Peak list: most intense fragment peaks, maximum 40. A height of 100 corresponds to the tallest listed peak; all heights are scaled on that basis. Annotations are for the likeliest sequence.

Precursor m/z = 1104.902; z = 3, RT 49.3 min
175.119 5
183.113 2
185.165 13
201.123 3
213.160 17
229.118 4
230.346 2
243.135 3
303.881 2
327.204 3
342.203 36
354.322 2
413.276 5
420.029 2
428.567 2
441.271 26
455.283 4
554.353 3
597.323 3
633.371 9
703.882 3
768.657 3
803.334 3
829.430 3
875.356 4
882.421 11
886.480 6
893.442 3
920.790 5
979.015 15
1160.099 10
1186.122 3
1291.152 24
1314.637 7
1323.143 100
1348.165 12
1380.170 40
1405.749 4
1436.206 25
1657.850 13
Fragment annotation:
| m/z | ion |
|---|---|
| 175.119 | y1 |
| 185.165 | a2 |
| 201.123 | int. EV-CO |
| 213.160 | b2 |
| 229.118 | int. EV |
| 243.135 | int. IE |
| 327.204 | int. VIN |
| 342.203 | b3 |
| 413.276 | a4 |
| 441.271 | b4 |
| 554.353 | b5 |
| 633.371 | y5 |
| 829.430 | y13(2+) |
| 979.015 | y15(2+) |
| 1291.152 | y21-CH4SO(2+) |
| 1314.637 | y21-NH3(2+) |
| 1323.143 | y21(2+) |
| 1348.165 | y22-CH4SO(2+) |
| 1380.170 | y22(2+) |
| 1657.850 | y13 |
Hits:
- VIEVINPDDDFVWIHDYHLM(+15.99)VLPTFLR - high
Modified residues: oxidation on M20 | Backbone bonds with an ion: 9 of 26 | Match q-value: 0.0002 | Source protein: Probable alpha,alpha-trehalose-phosphate synthase [UDP-forming] 7 (TPS7, Q9LMI0) | Position in protein: 189-215 | Species: Arabidopsis thaliana | Neutral mass: 3311.684 Da | Stretches of unproven order: V1-I2, P7-V12, W13-I14, H15-L22, P23-L26

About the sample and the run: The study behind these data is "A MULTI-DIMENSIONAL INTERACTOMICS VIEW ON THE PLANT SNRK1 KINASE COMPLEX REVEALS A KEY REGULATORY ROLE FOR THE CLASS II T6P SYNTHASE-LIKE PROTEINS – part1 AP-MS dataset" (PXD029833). The sample was sourced from Arabidopsis thaliana. Proteins were proteolysed with trypsin.